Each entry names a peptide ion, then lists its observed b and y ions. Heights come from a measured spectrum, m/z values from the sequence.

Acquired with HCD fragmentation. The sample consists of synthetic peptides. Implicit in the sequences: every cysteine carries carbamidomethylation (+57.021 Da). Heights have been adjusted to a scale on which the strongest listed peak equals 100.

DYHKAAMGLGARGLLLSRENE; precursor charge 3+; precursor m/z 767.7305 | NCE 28
```
879.470 100.0 [y17^2]
943.517 62.4 [y18^2]
416.156 33.5 [b3]
843.951 32.0 [y16^2]
544.251 16.3 [b4]
808.433 14.8 [y15^2]
615.289 9.3 [b5]
742.913 7.7 [y14^2]
1012.047 6.3 [y19^2]
686.326 5.7 [b6]
629.349 5.2 [y11^2]
148.060 3.1 [y1]
657.860 3.0 [y12^2]
877.972 2.3 [b17^2]
1030.553 2.1 [y9]
817.366 1.7 [b7]
860.447 1.6 [y7]
636.319 1.5 [b12^2]
747.363 1.5 [y6]
987.472 1.3 [b9]
391.146 1.1 [y3]
```

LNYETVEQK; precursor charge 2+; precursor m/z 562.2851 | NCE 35
```
228.134 100.0 [b2]
604.330 87.0 [y5]
896.436 83.3 [y7]
733.373 47.8 [y6]
147.113 41.3 [y1]
275.171 38.4 [y2]
1010.479 36.9 [y8]
404.214 32.8 [y3]
503.282 29.2 [y4]
391.198 15.3 [b3]
```

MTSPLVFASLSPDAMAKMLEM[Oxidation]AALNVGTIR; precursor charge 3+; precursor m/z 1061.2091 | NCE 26
```
1277.147 100.0 [y24^2]
1068.036 54.9 [y20^2]
1024.521 50.8 [y19^2]
1203.613 46.9 [y23^2]
1168.095 44.9 [y22^2]
1124.578 33.0 [y21^2]
629.333 27.2 [b6]
1326.682 24.5 [y25^2]
175.119 20.5 [y1]
843.505 17.9 [y8]
659.383 16.9 [y6]
776.401 16.2 [b7]
914.542 15.1 [y9]
918.481 13.9 [y17^2]
1047.554 13.5 [b10]
530.264 13.4 [b5]
772.468 12.2 [y7]
1134.586 11.2 [b11]
934.470 10.7 [b9]
446.272 10.2 [y4]
1431.750 9.3 [y27^2]
847.438 8.0 [b8]
1190.620 7.4 [y11]
417.180 6.5 [b4]
545.341 5.1 [y5]
233.095 4.4 [b2]
389.251 4.3 [y3]
```

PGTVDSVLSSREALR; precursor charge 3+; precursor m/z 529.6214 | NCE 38
```
559.320 100.0 [y10^2]
745.402 91.9 [y14^2]
175.119 69.3 [y1]
616.833 59.0 [y11^2]
155.081 56.7 [b2]
716.891 32.8 [y13^2]
666.367 30.1 [y12^2]
256.129 22.3 [b3]
359.240 8.1 [y3]
288.203 7.4 [y2]
515.804 6.8 [y9^2]
466.270 6.5 [y8^2]
488.283 5.0 [y4]
409.728 4.3 [y7^2]
355.198 3.1 [b4]
931.532 3.0 [y8]
366.212 3.0 [y6^2]
731.416 2.9 [y6]
656.325 2.3 [b7]
769.409 2.2 [b8]
```

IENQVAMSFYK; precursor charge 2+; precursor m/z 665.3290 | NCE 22
```
1087.524 100.0 [y9]
746.354 93.0 [y6]
243.134 67.7 [b2]
544.266 56.0 [y9^2]
544.277 56.0 [y4]
584.304 48.4 [b5]
845.423 47.9 [y7]
485.235 39.0 [b4]
675.317 31.3 [y5]
310.176 28.8 [y2]
147.113 11.9 [y1]
1216.567 8.5 [y10]
```

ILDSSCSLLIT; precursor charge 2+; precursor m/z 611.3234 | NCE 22
```
989.497 100.0 [b9]
876.413 55.3 [b8]
233.150 43.7 [y2]
227.175 30.3 [b2]
120.066 28.1 [y1]
1102.581 14.1 [b10]
763.329 9.4 [b7]
429.234 5.2 [b4]
```

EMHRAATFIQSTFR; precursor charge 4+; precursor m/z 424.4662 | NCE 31
```
510.267 100.0 [y4]
175.119 36.2 [y1]
944.441 34.0 [b8]
399.190 32.9 [b7^2]
472.724 27.2 [b8^2]
322.187 26.9 [y2]
797.372 26.7 [b7]
638.326 26.4 [y5]
423.235 25.2 [y3]
348.666 10.8 [b6^2]
529.266 8.5 [b9^2]
696.325 6.5 [b6]
212.121 1.4 [y3^2]
261.090 1.3 [b2]
209.101 1.1 [b5^3]
```

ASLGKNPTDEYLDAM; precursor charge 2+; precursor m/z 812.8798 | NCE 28
```
1013.490 100.0 [b10]
588.780 65.5 [b11^2]
702.836 61.1 [b13^2]
150.058 60.1 [y1]
1176.553 59.4 [b11]
571.320 53.4 [b6]
221.095 46.7 [y2]
507.249 44.9 [b10^2]
1289.637 41.3 [b12]
884.447 38.2 [b9]
159.076 37.2 [b2]
457.277 26.1 [b5]
336.122 24.9 [y3]
1353.599 22.2 [y12]
645.322 18.3 [b12^2]
769.420 16.7 [b8]
```

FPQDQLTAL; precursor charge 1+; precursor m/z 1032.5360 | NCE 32
```
616.273 100.0 [b5]
488.214 91.1 [b4]
729.357 66.1 [b6]
245.128 33.5 [b2]
373.187 33.1 [b3]
885.468 25.1 [y8]
830.404 23.7 [b7]
901.441 22.3 [b8]
304.187 4.4 [y3]
203.139 4.3 [y2]
545.329 4.0 [y5]
```

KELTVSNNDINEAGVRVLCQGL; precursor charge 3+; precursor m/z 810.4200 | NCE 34
```
132.102 100.0 [y1]
571.345 83.8 [b5]
189.123 81.4 [y2]
1072.593 48.4 [y10]
371.229 48.1 [b3]
679.333 45.6 [b12^2]
845.466 45.0 [y7]
477.213 35.7 [y4]
1315.679 33.9 [y12]
258.145 32.1 [b2]
870.947 29.1 [b16^2]
472.277 28.7 [b4]
317.182 27.2 [y3]
977.024 24.8 [b18^2]
920.482 24.7 [b17^2]
501.249 23.6 [b9^2]
1114.574 20.7 [b10]
1201.636 20.4 [y11]
772.420 18.4 [b7]
658.377 15.8 [b6]
944.535 11.6 [y8]
```

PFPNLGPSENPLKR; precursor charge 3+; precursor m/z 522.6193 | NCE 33
```
661.365 100.0 [y12^2]
245.128 47.9 [b2]
499.275 33.2 [y9^2]
997.543 28.7 [y9]
940.521 21.7 [y8]
513.351 21.5 [y4]
555.817 21.5 [y10^2]
470.764 16.6 [y8^2]
612.838 15.1 [y11^2]
175.119 14.0 [y1]
1110.627 11.6 [y10]
627.394 11.2 [y5]
734.899 10.1 [y13^2]
843.468 7.2 [y7]
456.224 6.2 [b4]
257.179 6.2 [y4^2]
314.200 5.7 [y5^2]
626.330 5.1 [b6]
756.436 5.0 [y6]
1224.670 3.4 [y11]
303.214 2.9 [y2]
569.308 2.9 [b5]
416.298 2.7 [y3]
```

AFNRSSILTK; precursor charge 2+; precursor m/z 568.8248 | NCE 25
```
248.160 100.0 [y2]
889.489 89.8 [b8]
147.113 56.1 [y1]
990.537 46.5 [b9]
776.405 44.8 [b7]
361.245 28.4 [y3]
495.772 19.3 [b9^2]
663.321 8.2 [b6]
445.248 7.4 [b8^2]
648.393 5.4 [y6]
219.113 5.3 [b2]
533.306 4.9 [y9^2]
459.772 4.4 [y8^2]
388.706 4.4 [b7^2]
489.257 4.4 [b4]
918.537 3.7 [y8]
474.329 2.9 [y4]
576.289 2.0 [b5]
561.361 2.0 [y5]
804.494 0.9 [y7]
332.164 0.7 [b6^2]
```